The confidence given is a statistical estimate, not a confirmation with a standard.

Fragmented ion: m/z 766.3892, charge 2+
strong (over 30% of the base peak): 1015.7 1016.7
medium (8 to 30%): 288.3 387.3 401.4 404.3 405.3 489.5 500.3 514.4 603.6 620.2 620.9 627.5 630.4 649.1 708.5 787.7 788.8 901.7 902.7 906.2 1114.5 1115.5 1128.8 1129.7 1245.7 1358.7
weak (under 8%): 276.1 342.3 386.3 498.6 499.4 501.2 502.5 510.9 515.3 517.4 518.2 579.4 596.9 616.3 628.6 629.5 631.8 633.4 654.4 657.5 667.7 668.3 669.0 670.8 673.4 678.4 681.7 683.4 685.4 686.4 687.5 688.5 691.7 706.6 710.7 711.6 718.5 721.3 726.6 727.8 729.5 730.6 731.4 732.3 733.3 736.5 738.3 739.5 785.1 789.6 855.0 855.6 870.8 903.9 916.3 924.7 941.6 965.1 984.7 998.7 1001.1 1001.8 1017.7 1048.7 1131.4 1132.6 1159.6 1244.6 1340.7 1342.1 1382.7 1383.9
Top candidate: C(+57.02)DQINNC(+57.02)LLLLR - 99%
Monoisotopic mass: 1530.7647 Da; Precursor error: -0.5 ppm; Bonds covered: 9 of 11; Protein match: Protein timeless (tim, P49021); Position in protein: 154-165; Species: Drosophila melanogaster; Order taken from the database: C1-D2, L11-R12
Marked peaks:
288.3,y2 +LR
401.4,y3 +L
514.4,y4 +L
627.5,y5 +L
787.7,y6 +C(+57.02)
901.7,y7 +N
1015.7,y8 +N
1128.8,y9 +I
276.1,b2 +C(+57.02)D
404.3,b3 +Q
517.4,b4 +I
998.7,y8-17
386.3,b3-18
387.3,b3-17
500.3,b4-17
1114.5,b9-17
1340.7,b11-17
489.5,a4
501.2,b4-17 iso1
515.3,y4 iso1
628.6,y5 iso1
788.8,y6 iso1
902.7,y7 iso1
1016.7,y8 iso1
1129.7,y9 iso1

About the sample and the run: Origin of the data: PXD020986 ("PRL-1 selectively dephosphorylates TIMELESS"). Source organism: Drosophila melanogaster. The sample: strain: S2; material: cells, immunoprecipitated gel band. The sample was digested using trypsin. The instrument in this experiment was LTQ Orbitrap Elite; ions were fragmented by CID. Expect fragment mass errors of up to 0.5 m/z.